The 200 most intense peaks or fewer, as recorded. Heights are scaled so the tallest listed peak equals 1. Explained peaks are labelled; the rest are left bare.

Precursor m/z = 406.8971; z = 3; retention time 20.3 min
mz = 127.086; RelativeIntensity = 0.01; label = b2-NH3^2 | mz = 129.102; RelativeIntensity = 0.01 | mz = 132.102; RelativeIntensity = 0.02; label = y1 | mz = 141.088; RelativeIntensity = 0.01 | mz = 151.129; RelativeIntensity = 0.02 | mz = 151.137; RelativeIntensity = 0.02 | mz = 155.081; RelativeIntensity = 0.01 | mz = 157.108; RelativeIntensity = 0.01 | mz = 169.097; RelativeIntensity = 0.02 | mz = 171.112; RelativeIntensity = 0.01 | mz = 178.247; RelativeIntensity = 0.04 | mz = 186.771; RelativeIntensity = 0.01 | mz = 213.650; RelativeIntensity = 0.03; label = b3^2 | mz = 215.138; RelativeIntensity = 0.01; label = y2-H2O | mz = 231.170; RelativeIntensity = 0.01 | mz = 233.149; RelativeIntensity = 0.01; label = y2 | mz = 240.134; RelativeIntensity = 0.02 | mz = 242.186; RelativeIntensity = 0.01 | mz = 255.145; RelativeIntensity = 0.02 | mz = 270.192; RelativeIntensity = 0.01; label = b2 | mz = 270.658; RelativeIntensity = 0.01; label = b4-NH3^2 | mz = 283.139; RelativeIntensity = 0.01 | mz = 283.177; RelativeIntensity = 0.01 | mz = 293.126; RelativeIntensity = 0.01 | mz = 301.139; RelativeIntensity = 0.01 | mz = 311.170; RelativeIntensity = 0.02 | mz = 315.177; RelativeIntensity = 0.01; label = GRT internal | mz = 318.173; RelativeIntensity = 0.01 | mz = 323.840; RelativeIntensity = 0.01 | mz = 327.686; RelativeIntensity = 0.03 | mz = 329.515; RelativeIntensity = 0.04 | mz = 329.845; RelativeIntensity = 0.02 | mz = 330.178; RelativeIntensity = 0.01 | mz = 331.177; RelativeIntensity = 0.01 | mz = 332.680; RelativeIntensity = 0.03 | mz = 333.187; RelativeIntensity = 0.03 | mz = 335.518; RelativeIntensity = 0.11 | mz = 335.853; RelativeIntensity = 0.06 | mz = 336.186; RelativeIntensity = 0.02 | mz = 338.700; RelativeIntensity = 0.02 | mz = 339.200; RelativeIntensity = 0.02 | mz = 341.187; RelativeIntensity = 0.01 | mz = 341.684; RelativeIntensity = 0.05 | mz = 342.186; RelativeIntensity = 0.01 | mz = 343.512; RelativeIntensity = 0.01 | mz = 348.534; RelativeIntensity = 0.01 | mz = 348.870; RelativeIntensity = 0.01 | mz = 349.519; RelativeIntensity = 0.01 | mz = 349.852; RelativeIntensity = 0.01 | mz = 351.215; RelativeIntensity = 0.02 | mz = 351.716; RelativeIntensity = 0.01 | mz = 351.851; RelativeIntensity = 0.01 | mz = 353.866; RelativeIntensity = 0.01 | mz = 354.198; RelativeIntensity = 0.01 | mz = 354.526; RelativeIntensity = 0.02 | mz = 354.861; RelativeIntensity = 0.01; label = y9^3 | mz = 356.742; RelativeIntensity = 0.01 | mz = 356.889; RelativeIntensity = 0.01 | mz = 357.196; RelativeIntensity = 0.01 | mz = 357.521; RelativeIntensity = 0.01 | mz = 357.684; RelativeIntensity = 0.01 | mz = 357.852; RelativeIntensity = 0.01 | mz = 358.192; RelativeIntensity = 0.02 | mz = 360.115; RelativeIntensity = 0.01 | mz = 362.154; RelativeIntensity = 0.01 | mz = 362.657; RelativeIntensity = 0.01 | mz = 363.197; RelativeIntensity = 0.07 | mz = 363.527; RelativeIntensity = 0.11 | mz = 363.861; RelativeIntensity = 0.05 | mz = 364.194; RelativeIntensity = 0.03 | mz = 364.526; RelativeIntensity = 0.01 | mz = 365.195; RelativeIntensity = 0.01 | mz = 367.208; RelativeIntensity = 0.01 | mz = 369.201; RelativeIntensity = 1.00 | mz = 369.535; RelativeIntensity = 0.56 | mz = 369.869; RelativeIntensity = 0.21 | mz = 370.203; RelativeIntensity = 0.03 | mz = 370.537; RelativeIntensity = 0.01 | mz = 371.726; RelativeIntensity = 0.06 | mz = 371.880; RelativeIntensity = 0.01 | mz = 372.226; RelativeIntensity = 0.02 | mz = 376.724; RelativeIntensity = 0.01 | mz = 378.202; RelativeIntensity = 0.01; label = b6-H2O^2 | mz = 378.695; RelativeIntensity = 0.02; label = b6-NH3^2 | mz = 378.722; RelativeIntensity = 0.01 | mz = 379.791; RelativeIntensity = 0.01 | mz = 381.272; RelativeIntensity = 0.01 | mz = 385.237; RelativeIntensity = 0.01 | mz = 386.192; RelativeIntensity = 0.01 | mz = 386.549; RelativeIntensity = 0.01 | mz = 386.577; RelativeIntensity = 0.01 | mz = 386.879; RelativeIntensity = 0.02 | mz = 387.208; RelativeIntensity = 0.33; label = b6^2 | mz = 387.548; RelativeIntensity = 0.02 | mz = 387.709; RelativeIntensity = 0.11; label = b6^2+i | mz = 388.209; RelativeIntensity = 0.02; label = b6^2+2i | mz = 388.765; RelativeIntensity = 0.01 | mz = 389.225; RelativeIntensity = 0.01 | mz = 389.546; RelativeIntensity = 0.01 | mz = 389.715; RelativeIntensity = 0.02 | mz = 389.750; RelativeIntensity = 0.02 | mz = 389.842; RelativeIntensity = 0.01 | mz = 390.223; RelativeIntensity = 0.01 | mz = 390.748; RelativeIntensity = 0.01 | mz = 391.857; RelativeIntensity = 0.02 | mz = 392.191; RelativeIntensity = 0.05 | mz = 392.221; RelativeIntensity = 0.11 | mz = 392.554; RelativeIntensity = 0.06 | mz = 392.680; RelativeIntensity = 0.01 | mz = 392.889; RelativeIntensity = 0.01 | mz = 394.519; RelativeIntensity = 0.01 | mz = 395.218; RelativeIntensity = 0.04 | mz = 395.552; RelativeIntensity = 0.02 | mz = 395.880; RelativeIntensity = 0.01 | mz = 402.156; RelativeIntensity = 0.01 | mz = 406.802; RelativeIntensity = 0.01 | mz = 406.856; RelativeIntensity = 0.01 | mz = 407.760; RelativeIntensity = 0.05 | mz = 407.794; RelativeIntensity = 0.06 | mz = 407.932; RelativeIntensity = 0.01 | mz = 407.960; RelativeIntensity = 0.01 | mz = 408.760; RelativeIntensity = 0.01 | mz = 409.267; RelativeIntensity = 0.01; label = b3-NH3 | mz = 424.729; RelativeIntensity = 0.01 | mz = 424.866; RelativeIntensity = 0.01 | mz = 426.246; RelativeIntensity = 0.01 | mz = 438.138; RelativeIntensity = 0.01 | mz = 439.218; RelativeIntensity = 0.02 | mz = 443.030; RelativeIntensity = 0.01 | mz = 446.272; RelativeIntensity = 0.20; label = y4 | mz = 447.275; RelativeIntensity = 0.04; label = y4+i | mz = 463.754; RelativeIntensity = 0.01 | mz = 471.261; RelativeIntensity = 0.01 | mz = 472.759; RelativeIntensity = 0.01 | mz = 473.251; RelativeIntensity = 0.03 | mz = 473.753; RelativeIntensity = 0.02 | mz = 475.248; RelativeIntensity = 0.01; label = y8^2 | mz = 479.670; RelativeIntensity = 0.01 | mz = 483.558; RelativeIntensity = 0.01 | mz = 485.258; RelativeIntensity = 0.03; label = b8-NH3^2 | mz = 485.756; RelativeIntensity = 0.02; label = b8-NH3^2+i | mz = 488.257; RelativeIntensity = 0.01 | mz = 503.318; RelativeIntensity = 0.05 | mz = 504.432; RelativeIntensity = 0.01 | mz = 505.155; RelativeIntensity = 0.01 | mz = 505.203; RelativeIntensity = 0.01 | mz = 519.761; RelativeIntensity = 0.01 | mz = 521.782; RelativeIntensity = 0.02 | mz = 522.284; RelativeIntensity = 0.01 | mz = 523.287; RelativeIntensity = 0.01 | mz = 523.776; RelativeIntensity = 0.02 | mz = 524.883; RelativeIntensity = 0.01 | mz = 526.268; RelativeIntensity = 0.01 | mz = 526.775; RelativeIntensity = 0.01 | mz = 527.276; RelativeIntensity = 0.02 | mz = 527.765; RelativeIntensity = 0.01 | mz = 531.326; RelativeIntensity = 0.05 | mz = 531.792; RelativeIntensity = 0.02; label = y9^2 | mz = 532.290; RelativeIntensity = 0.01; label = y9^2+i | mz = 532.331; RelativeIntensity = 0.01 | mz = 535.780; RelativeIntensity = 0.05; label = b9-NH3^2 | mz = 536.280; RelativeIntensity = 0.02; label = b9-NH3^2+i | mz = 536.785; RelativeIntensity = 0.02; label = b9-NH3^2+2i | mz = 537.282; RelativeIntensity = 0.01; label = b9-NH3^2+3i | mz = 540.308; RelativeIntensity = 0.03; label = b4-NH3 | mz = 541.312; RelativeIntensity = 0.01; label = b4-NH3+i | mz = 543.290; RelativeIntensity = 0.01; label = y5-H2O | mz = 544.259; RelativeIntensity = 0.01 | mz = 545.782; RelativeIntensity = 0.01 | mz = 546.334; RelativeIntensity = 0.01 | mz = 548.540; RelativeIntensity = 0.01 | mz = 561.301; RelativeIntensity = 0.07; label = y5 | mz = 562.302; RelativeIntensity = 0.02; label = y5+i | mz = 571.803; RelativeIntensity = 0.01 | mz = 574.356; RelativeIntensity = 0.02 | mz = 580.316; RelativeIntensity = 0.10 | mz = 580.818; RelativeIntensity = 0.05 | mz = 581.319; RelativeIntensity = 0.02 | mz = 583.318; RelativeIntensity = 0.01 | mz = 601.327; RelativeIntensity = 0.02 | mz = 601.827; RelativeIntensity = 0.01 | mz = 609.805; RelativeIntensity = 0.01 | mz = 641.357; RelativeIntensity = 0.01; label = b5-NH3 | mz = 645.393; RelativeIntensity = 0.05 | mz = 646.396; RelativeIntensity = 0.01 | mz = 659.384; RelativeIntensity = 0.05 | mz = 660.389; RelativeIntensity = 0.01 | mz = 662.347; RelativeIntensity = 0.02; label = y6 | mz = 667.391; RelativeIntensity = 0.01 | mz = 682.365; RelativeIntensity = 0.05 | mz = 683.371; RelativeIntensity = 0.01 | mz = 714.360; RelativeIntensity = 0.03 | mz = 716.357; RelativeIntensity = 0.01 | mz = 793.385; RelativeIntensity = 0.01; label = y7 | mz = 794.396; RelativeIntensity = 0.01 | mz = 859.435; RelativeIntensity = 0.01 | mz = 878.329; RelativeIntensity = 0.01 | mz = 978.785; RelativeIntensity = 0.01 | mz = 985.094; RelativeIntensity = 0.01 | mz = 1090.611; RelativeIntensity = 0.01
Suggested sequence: RIRMTDGRTL (prob. 99%)
Molecular formula: C49H91N19O15S
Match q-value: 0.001
Organism: Homo sapiens
Residues the ladder does not order: G7-R8

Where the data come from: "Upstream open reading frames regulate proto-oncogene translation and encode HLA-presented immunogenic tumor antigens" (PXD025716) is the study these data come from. This sample is of Homo sapiens origin. Proteolytic digestion was not part of the sample preparation. Peptides were fragmented with CID.